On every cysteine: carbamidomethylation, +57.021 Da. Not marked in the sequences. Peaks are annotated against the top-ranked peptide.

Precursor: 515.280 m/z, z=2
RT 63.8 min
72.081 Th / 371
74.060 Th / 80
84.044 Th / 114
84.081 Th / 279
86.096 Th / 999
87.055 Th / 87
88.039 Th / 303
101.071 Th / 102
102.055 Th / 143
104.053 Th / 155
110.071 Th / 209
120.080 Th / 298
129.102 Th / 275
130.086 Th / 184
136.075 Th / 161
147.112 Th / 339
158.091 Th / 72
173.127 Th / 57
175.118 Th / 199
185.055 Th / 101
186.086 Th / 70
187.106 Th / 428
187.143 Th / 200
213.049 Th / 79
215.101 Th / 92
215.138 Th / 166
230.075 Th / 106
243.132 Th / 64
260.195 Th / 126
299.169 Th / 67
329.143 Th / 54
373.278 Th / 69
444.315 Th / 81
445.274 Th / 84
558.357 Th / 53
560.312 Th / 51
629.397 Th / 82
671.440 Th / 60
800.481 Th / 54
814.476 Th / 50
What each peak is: 147.112 y1+ +K, 260.195 y2+ +I, 373.278 y3+ +L, 444.315 y4+ +A, 671.440 y6+ +NL, 800.481 y7+ +E, 230.075 b2+ +DN, 129.102 y1-H2O+, 130.086 y1-NH3+, 213.049 b2-NH3+, 88.039 a1+, 299.169 internal NLA, 84.044 Imm-E-H2O, 84.081 Imm-K-NH3, 86.096 Imm-L/I, 87.055 Imm-N, 102.055 Imm-E
ID: DNENLALIK
Posterior probability: 99%
Modifications: none; Chemical formula: C44H76N12O16; Calculated mass: 1028.5502 Da; Matched intensity: 51%; Cleavages seen: 6 of 8; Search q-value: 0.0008; From protein: Protein MIX23 (MIX23, A0A671W716); Protein positions: 92-100; Measured neutral mass: 1028.545 Da

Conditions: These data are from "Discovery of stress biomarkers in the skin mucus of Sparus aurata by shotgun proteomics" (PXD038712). Sample source (organism): Sparus aurata. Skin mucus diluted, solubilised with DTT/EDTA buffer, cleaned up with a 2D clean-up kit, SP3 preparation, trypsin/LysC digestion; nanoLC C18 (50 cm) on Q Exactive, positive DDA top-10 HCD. Experimental condition: material: skin mucus; treatment: repeated net-handling. The protein sample was treated with trypsin for digestion. The instrument used was Q Exactive.